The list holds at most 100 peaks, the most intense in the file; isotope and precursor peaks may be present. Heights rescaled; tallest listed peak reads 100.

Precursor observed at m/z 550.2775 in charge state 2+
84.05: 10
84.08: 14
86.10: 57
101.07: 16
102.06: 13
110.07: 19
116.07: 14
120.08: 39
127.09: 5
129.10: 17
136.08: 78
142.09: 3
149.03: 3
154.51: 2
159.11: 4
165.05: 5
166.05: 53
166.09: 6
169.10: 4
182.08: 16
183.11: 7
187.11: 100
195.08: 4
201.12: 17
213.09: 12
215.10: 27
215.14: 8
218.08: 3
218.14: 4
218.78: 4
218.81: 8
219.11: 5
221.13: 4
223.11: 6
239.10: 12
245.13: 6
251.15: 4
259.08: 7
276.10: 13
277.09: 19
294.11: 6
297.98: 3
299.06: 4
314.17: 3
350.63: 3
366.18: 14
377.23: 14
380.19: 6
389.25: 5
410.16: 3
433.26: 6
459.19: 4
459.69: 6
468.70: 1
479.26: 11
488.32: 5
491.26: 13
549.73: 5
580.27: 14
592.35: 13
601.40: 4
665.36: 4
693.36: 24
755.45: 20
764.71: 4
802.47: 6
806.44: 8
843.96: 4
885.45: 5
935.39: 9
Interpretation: DVVEHLLQM(+15.99)
Reliability: 0.99
Monoisotopic mass: 1098.5379 Da; Precursor error: +2.3 ppm; Share of listed intensity explained: 48%; Bonds covered: 6 of 8; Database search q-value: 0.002; Source protein: Poly [ADP-ribose] polymerase tankyrase-1 (TNKS, O95271); Organism: Homo sapiens; Observed mass: 1098.540 Da; Stretches of unproven order: D1-V2, E4-H5
Peak assignments:
- 84.05: Imm-E-H2O
- 86.10: Imm-L/I
- 101.07: Imm-Q
- 102.06: Imm-E
- 110.07: Imm-H
- 166.05: y1
- 187.11: a2
- 215.10: b2
- 276.10: y2-H2O
- 277.09: y2-NH3
- 294.11: y2
- 314.17: b3
- 366.18: int VEH
- 380.19: int EHL
- 479.26: int VEHL
- 580.27: b5
- 665.36: a6
- 693.36: b6
- 806.44: b7
- 885.45: y7

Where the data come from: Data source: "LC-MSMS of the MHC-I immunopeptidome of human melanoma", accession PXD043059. Material from Homo sapiens was analysed. Sample preparation did not include digestion with a protease. Spectrometer: orbitrap.